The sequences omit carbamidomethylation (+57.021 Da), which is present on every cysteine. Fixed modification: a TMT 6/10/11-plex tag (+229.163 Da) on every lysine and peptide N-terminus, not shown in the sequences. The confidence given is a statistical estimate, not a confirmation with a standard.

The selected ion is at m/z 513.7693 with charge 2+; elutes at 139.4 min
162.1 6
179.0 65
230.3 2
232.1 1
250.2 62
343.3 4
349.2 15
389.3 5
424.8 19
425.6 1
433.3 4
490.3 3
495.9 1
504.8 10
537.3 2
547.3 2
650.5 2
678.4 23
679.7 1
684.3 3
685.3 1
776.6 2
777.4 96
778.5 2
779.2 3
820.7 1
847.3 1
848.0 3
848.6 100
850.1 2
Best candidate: LFGMVAC (confidence 0.99)
Calculated mass: 1025.5241 Da | Precursor mass error: -0.1 ppm | Cleavages seen: 6 of 6 | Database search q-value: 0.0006 | Protein's organism: Paratrimastix pyriformis | Order taken from the database: none
Ion assignments:
162.1 6 y1-17
179.0 65 y1
230.3 2 ?
232.1 1 ?
250.2 62 y2
343.3 4 b1
349.2 15 y3
389.3 5 ?
424.8 19 ?
425.6 1 ?
433.3 4 ?
490.3 3 b2
495.9 1 ?
504.8 10 precursor-18^2
537.3 2 ?
547.3 2 b3
650.5 2 ?
678.4 23 b4
679.7 1 ?
684.3 3 y6
685.3 1 y6+i
776.6 2 ?
777.4 96 b5
778.5 2 b5+i
779.2 3 ?
820.7 1 ?
847.3 1 ?
848.0 3 ?
848.6 100 b6
850.1 2 ?

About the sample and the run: The analysed material came from Paratrimastix pyriformis. The sample: material: cells; tmt channels: differential centrifugation subcellular fractions (LOPIT). The peptides result from digestion with trypsin. Fragmentation by CID; spectra measured on Orbitrap Fusion. Fragment masses are of low resolution, good to about 0.5 m/z.